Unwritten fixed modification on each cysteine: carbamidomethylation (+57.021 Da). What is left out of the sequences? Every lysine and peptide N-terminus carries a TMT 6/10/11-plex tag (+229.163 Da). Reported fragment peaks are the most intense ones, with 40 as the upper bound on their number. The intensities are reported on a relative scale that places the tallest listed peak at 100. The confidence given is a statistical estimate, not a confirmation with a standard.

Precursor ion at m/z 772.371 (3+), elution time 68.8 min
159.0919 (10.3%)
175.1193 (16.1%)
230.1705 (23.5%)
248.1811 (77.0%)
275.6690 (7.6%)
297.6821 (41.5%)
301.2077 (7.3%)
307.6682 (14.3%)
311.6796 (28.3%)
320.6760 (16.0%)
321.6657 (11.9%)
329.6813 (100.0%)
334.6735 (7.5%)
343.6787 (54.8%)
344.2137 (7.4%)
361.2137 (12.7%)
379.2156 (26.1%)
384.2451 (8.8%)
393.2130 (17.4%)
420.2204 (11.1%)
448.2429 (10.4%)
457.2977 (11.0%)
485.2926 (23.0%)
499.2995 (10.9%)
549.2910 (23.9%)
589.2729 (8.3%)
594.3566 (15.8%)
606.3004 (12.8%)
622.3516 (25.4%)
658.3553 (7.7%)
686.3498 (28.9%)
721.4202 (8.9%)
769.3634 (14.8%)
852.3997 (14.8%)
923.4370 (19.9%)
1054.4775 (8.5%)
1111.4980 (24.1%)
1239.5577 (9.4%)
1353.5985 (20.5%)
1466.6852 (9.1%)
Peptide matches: {"AM(+15.99)THVINQGM(+15.99)AMYWGTSR": "more likely than not, 70%", "AM(+15.99)THVINQGMAM(+15.99)YWGTSR": "less likely, 25%"}
Localization is not certain.
Neutral mass: 2314.091 Da
Assignments for the leading candidate:
- 175.1193: y1+
- 420.2204: y4+
- 606.3004: y5+
- 769.3634: y6+
- 301.2077: b1+
- 448.2429: b2+
- 549.2910: b3+
- 686.3498: b4+
- 343.6787: b4++
- 393.2130: b5++
- 589.2729: y5-NH3+
- 1054.4775: y9-CH4SO+
- 1111.4980: y10-CH4SO+
- 1239.5577: y11-CH4SO+
- 1353.5985: y12-CH4SO+
- 1466.6852: y13-CH4SO+
- 384.2451: b2-CH4SO+
- 485.2926: b3-CH4SO+
- 622.3516: b4-CH4SO+
- 334.6735: b4-H2O++
- 721.4202: b5-CH4SO+
- 658.3553: a4+
- 159.0919: imm W
- 230.1705: tag ion

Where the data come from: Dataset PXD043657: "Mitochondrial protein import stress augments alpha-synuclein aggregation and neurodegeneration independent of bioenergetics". Sample origin: Mus musculus. The peptides result from digestion with trypsin. These spectra were measured on Orbitrap Fusion Lumos.